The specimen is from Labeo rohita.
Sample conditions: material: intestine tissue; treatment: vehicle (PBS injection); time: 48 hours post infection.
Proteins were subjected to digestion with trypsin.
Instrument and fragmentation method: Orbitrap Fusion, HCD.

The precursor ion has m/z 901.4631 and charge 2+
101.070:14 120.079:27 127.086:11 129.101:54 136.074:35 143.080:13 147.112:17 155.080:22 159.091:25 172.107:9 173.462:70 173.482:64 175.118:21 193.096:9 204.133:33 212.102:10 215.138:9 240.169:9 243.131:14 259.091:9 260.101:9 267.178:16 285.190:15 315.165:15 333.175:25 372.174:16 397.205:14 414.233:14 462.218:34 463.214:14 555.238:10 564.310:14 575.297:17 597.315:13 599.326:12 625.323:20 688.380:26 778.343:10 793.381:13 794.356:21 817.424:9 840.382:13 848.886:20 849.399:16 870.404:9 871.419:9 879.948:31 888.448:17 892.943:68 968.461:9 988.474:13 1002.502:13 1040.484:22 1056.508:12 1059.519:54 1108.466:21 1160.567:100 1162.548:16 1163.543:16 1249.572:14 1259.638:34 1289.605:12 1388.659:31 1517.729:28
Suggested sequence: [Carbamyl]-KLEEVTGNAELLEEGK
Posterior probability: 90%
Monoisotopic mass: 1800.9105 Da
Error: +0.6 ppm
Share of listed intensity explained: 50%
Cleavages seen: 15 of 15
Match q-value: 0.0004
Source protein: Myosin-11-like isoform X1 (ROHU_015601, A0A498NNZ3)
Residues: 1255-1270
Organism: Labeo rohita
Fragment matches: y(1)-H2O 129.10, y(1) 147.11, b(1) 172.11, y(2) 204.13, internal LE-CO 215.14, internal LE 243.13, internal EE 259.09, b(2)-H2O 267.18, b(2) 285.19, y(3)-H2O 315.17, y(3) 333.18, internal LEE 372.17, b(3)-NH3 397.21, b(3) 414.23, y(4) 462.22, y(5) 575.30, b(5)-NH3 625.32, y(6) 688.38, y(7) 817.42, y(8) 888.45, precursor-NH3^2+ 892.94, b(9)-NH3 968.46, y(9) 1002.50, y(10) 1059.52, y(11) 1160.57, y(12) 1259.64, y(14) 1517.73